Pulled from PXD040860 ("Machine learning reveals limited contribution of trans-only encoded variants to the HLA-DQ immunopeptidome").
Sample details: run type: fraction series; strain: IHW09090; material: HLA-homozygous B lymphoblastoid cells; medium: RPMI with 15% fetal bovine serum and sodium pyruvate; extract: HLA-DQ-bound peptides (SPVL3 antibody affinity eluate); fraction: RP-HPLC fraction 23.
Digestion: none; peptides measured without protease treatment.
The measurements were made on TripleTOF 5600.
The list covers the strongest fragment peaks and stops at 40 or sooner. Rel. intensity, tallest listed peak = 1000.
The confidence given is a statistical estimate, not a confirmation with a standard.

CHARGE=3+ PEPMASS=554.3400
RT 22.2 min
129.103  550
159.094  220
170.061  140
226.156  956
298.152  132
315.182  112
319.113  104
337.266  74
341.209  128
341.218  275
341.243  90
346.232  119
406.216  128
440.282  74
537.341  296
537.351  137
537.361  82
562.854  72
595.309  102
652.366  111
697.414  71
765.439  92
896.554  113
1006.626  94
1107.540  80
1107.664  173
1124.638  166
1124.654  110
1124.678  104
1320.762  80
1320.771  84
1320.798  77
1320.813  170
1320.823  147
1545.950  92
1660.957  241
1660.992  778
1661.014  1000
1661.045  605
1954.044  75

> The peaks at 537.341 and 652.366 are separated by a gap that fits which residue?
They sit 115.025 apart, and that matches aspartate (D) (residue mass 115.027).

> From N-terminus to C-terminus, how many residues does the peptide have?
14 residues long.

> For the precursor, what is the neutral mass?
A neutral mass of 1659.998 Da follows from (m/z − 1.00728) × 3.

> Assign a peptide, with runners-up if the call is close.
1. WKIKLQVLDPVPKP, confident, 99%

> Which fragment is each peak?
159.094 imm. W | 226.156 y2-H2O | 298.152 b2-NH3 | 315.182 b2 | 341.218 y3 | 440.282 y4 | 537.341 y5 | 562.854 b9++ | 652.366 y6 | 765.439 y7 | 896.554 b7 | 1107.664 b9-NH3 | 1124.678 b9 | 1320.798 b11 | 1545.950 b13 | 1661.014 p

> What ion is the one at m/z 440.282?
At m/z 440.282: y4, corresponding to the last 4 residues (VPKP), charge 1+.

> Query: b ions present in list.
b2, b7, b9, b11 and b13.

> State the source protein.
CD48 antigen (CD48, P09326), residues 121 to 134.

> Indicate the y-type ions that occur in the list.
y3, y4, y5, y6 and y7.